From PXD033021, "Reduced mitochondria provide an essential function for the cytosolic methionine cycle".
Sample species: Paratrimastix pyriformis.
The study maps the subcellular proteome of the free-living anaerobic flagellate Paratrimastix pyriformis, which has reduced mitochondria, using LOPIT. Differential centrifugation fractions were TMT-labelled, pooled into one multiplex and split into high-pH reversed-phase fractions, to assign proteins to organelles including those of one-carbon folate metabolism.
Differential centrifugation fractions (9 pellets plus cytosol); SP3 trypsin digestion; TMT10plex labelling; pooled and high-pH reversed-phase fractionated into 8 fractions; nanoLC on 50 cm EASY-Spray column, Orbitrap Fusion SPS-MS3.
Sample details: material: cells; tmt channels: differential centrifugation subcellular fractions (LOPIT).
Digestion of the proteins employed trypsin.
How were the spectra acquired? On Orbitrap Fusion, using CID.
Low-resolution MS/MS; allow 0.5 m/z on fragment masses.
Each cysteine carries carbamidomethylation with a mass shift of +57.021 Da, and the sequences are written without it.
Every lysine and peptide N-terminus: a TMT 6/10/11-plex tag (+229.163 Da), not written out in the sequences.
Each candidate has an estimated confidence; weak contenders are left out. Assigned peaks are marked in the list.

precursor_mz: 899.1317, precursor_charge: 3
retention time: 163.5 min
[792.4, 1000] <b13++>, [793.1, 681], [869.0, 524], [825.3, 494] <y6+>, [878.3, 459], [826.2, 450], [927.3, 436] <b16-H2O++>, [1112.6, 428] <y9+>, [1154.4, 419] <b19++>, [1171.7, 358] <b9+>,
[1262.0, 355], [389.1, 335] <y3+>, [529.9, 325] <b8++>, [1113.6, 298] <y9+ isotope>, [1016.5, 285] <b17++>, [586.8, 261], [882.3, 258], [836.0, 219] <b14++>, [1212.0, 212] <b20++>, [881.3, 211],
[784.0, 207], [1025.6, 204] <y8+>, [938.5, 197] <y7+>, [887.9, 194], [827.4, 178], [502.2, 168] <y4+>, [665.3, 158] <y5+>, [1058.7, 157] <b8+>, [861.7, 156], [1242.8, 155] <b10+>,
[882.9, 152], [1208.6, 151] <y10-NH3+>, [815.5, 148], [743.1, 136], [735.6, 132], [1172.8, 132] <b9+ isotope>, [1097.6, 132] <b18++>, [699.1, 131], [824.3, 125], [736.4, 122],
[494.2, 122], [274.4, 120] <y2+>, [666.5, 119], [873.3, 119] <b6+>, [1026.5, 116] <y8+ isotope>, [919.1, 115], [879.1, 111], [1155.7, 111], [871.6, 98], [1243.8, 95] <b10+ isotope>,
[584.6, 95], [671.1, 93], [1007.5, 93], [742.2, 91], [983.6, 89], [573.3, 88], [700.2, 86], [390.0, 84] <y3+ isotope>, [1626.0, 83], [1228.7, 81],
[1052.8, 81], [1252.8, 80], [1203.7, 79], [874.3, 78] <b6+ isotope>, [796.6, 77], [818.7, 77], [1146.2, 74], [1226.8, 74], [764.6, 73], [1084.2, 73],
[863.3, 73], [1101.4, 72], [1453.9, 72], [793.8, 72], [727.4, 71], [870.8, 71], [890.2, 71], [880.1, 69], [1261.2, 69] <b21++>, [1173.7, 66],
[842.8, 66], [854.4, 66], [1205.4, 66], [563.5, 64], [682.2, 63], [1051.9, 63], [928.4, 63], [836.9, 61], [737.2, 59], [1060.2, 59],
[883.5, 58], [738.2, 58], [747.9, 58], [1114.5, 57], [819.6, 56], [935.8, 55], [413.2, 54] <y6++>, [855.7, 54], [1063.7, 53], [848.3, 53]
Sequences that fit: {"VNDLAMNAIANNLSSLCYLDVR": "99%"}
Formula: C112[13C]4H192N31[15N]O37S2
Calculated mass: 2694.3672 Da
Mass error: +2.2 ppm
Intensity explained: 44%
Bond coverage: 13 of 21
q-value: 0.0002
Protein's organism: Paratrimastix pyriformis